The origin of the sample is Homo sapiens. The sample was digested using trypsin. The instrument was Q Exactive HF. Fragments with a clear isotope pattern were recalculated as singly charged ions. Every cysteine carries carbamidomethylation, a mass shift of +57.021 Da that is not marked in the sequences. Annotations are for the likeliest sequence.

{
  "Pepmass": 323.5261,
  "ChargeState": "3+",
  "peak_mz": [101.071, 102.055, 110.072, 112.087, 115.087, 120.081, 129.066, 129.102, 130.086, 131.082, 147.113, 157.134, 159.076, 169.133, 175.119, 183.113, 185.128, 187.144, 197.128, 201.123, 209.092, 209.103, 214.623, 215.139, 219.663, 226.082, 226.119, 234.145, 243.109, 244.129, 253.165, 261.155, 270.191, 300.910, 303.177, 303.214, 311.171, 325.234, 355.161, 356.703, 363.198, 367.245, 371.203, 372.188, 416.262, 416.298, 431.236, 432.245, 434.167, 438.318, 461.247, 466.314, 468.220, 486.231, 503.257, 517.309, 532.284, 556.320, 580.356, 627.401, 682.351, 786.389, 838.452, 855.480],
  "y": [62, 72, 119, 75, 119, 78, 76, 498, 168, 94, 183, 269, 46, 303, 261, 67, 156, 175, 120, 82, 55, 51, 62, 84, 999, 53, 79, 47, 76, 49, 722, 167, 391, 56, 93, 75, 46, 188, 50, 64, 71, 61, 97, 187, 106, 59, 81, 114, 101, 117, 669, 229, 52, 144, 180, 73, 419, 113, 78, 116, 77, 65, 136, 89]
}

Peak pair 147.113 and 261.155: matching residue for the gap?
Observed difference: 114.042. Matching residue: asparagine (N). Residue mass: 114.043.

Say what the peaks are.
- 147.113: y1
- 261.155: y2
- 131.082: y2 2+
- 503.257: y4
- 855.480: y7
- 270.191: b2
- 367.245: b3
- 466.314: b4
- 580.356: b5
- 129.102: y1-H2O
- 130.086: y1-NH3
- 244.129: y2-NH3
- 371.203: y3-H2O
- 372.188: y3-NH3
- 486.231: y4-NH3
- 682.351: y6-NH3
- 838.452: y7-NH3
- 253.165: b2-NH3
- 175.119: b3-H2O 2+
- 438.318: a4
- 311.171: int(PVN)
- 101.071: imm. Q
- 112.087: imm. R-NH3

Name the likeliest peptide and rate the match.
LRPVNQNK
Assignment confidence: 0.99
Other contenders: none

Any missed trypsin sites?
No, none.

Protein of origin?
RNA-binding protein FXR1 (FXR1, P51114), residues 112 to 119.

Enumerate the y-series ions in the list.
y1, y2, y4 and y7.